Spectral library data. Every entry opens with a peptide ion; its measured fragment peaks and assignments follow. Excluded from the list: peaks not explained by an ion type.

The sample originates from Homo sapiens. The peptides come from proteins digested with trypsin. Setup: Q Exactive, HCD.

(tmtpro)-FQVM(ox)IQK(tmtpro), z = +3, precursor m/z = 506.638
m/z 826.445; ab 97; ann b4
m/z 775.498; ab 35; ann y4-CH4SO
m/z 762.445; ab 55; ann b4-CH4SO
m/z 692.463; ab 135; ann y3
m/z 679.410; ab 498; ann b3
m/z 662.383; ab 46; ann b3-NH3
m/z 651.416; ab 100; ann a3
m/z 580.341; ab 1000; ann b2
m/z 579.378; ab 258; ann y2
m/z 562.352; ab 170; ann y2-NH3
m/z 561.370; ab 62; ann y2-H2O
m/z 552.347; ab 83; ann a2
m/z 452.283; ab 495; ann b1
m/z 451.320; ab 764; ann y1
m/z 424.289; ab 57; ann a1
m/z 305.214; ab 284; ann whole tag
m/z 281.677; ab 40; ann y2-NH3^2
m/z 226.164; ab 33; ann y1^2
m/z 120.081; ab 590; ann imm. F
m/z 101.071; ab 136; ann imm. Q
Match probability: 99%

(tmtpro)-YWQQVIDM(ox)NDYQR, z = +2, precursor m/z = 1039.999
m/z 1547.724; ab 189; ann y12-CH4SO
m/z 1361.644; ab 93; ann y11-CH4SO
m/z 1237.656; ab 77; ann b7
m/z 1233.587; ab 102; ann y10-CH4SO
m/z 1122.626; ab 68; ann b6
m/z 1105.525; ab 128; ann y9-CH4SO
m/z 1009.542; ab 195; ann b5
m/z 1008.000; ab 189; ann precursor-CH4SO^2
m/z 1006.459; ab 172; ann y8-CH4SO
m/z 981.548; ab 59; ann a5
m/z 910.473; ab 282; ann b4
m/z 893.374; ab 156; ann y7-CH4SO
m/z 882.479; ab 65; ann a4
m/z 842.346; ab 87; ann y6
m/z 782.416; ab 268; ann b3
m/z 778.347; ab 1000; ann y6-CH4SO
m/z 754.423; ab 76; ann a3
m/z 695.311; ab 121; ann y5
m/z 678.284; ab 77; ann y5-NH3
m/z 654.357; ab 225; ann b2
m/z 626.361; ab 117; ann a2
m/z 581.267; ab 82; ann y4
m/z 468.277; ab 722; ann b1
m/z 466.241; ab 954; ann y3
m/z 449.213; ab 77; ann y3-NH3
m/z 440.283; ab 410; ann a1
m/z 315.145; ab 72; ann WQ internal
m/z 305.214; ab 344; ann whole tag
m/z 303.177; ab 70; ann y2
m/z 286.151; ab 105; ann y2-NH3
m/z 175.119; ab 387; ann y1
m/z 159.092; ab 83; ann imm. W
m/z 136.076; ab 143; ann imm. Y
Match probability: 99%

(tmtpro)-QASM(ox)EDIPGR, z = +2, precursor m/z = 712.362
m/z 982.446; ab 67; ann b6
m/z 927.453; ab 71; ann y9-CH4SO
m/z 918.449; ab 279; ann b6-CH4SO
m/z 856.418; ab 44; ann y8-CH4SO
m/z 803.422; ab 24; ann b5-CH4SO
m/z 686.344; ab 36; ann y6
m/z 680.363; ab 471; ann precursor-CH4SO^2
m/z 674.382; ab 21; ann b4-CH4SO
m/z 591.343; ab 59; ann b3
m/z 563.348; ab 50; ann a3
m/z 557.305; ab 79; ann y5
m/z 540.278; ab 18; ann y5-NH3
m/z 504.310; ab 75; ann b2
m/z 442.278; ab 1000; ann y4
m/z 433.274; ab 167; ann b1
m/z 425.250; ab 43; ann y4-NH3
m/z 424.268; ab 20; ann y4-H2O
m/z 405.279; ab 78; ann a1
m/z 329.193; ab 295; ann y3
m/z 312.167; ab 212; ann y3-NH3
m/z 305.214; ab 49; ann whole tag
m/z 215.114; ab 31; ann y2-NH3
m/z 175.119; ab 182; ann y1
m/z 158.092; ab 38; ann y1-NH3
m/z 157.108; ab 23; ann y1-H2O
m/z 155.082; ab 30; ann PG internal
m/z 112.087; ab 41; ann imm. R-NH3
Match probability: 99%

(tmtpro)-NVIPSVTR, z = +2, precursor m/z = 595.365
m/z 815.495; ab 94; ann b5
m/z 797.484; ab 56; ann b5-H2O
m/z 771.472; ab 148; ann y7
m/z 672.404; ab 162; ann y6
m/z 655.377; ab 76; ann y6-NH3
m/z 631.410; ab 588; ann b3
m/z 603.414; ab 93; ann a3
m/z 559.320; ab 599; ann y5
m/z 542.293; ab 620; ann y5-NH3
m/z 518.326; ab 864; ann b2
m/z 490.331; ab 208; ann a2
m/z 419.257; ab 442; ann b1
m/z 391.262; ab 58; ann a1
m/z 385.206; ab 103; ann PSVT internal
m/z 375.235; ab 71; ann y3
m/z 358.209; ab 89; ann y3-NH3
m/z 305.214; ab 170; ann whole tag
m/z 284.160; ab 158; ann PSV internal
m/z 276.166; ab 110; ann y2
m/z 266.150; ab 191; ann PSV-H2O internal
m/z 259.140; ab 231; ann y2-NH3
m/z 201.123; ab 63; ann VT internal
m/z 185.092; ab 218; ann PS internal
m/z 175.119; ab 1000; ann y1
m/z 167.081; ab 149; ann PS-H2O internal
m/z 158.092; ab 227; ann y1-NH3
m/z 157.097; ab 65; ann PS-CO internal
m/z 112.087; ab 149; ann imm. R-NH3
Match probability: 99%